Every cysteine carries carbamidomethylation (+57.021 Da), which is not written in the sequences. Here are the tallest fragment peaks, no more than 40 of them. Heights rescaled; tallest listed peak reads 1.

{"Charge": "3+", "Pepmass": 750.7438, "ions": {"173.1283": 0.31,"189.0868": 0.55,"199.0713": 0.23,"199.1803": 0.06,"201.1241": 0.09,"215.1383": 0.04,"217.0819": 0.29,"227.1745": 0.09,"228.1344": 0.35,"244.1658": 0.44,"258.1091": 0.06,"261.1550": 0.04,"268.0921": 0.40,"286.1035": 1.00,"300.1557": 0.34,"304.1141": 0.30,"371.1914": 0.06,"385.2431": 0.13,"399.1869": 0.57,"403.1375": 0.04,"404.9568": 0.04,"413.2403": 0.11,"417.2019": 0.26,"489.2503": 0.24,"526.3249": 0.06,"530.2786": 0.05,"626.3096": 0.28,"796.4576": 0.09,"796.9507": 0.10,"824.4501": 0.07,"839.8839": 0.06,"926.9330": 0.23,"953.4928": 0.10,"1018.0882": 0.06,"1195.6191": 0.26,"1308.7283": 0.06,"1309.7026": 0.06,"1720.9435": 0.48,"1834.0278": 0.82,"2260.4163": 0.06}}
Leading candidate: DTSLIEGIILNKEVVHGGMPK, 99%
Modifications: none | Calculated monoisotopic mass: 2249.2090 Da | Precursor error: +0.3 ppm | Bonds covered: 12 of 20 | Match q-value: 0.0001 | Precursor neutral mass: 2249.210 Da | Order not fixed by the main ion series: D1-T2, G7-I9, N11-K12, G17-M19, P20-K21
Ion assignments: 244.17 [y2]; 489.25 [y5]; 626.31 [y6]; 824.45 [y8]; 953.49 [y9]; 1195.62 [y11]; 1308.73 [y12]; 796.46 [y15^2+]; 1720.94 [y16]; 1834.03 [y17]; 217.08 [b2]; 304.11 [b3]; 417.20 [b4]; 530.28 [b5]; 199.07 [b2-H2O]; 286.10 [b3-H2O]; 399.19 [b4-H2O]; 189.09 [a2]; 173.13 [SL-CO internal]; 199.18 [LI-CO internal]; 201.12 [SL internal]; 227.17 [LI internal]; 228.13 [LN internal]; 300.16 [IEG internal]; 413.24 [LIEG internal]

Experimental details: Biological source: Nitrososphaera viennensis EN76. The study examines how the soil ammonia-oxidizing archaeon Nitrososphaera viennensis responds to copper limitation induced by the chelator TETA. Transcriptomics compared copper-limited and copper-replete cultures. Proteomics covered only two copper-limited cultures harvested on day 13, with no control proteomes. Conditions of this sample: strain: EN76; material: cells; treatment: copper limitation (TETA chelator); time: 13 days; extract: TRIzol protein extract. The proteins had been digested by trypsin. These spectra were measured on Q Exactive Plus. Multiply charged fragments may be listed at their singly charged m/z, since the data were charge-deconvoluted.